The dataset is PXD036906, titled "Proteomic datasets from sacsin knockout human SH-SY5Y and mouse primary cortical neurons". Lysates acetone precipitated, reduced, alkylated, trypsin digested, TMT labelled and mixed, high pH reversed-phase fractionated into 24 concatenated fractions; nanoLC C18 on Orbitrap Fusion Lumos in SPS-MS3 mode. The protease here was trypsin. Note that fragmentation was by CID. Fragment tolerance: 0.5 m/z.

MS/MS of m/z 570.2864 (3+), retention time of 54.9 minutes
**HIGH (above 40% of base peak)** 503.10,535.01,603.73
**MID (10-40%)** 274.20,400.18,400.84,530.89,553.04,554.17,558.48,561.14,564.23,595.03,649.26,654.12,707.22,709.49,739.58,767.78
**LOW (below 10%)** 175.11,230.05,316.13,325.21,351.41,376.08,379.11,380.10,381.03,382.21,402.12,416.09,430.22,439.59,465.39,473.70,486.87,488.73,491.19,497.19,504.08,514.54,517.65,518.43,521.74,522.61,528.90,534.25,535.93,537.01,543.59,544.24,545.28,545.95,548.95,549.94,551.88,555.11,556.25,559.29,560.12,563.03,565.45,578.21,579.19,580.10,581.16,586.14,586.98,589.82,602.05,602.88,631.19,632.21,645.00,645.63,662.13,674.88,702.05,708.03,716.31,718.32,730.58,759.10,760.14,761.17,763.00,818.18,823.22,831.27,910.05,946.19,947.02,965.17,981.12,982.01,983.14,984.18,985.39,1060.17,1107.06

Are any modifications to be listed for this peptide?
Yes. Modification(s): a TMT 6/10/11-plex tag on the N-terminus.

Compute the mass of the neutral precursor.
The expression (m/z − 1.00728) × 3 evaluates to 1707.837 Da.

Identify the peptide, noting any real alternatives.
[TMT6plex]-FNSANDDNVTQVR - 0.99

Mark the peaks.
175.11: y1 | 274.20: y2 | 402.12: y3 | 503.10: y4 | 716.31: y6 | 831.27: y7 | 416.09: y7²⁺ | 473.70: y8²⁺ | 530.89: y9²⁺ | 491.19: b2 | 578.21: b3 | 649.26: b4 | 603.73: b9²⁺ | 654.12: b10²⁺ | 767.78: b12²⁺ | 561.14: b3-NH3 | 595.03: b9-H2O²⁺ | 709.49: b11-H2O²⁺ | 564.23: precursor-H2O³⁺ | 504.08: y4 isotope

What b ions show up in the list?
b2, b3, b4, b9, b10 and b12.

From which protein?
Catalase (CAT, P00432, Bos taurus), residues 432 to 444.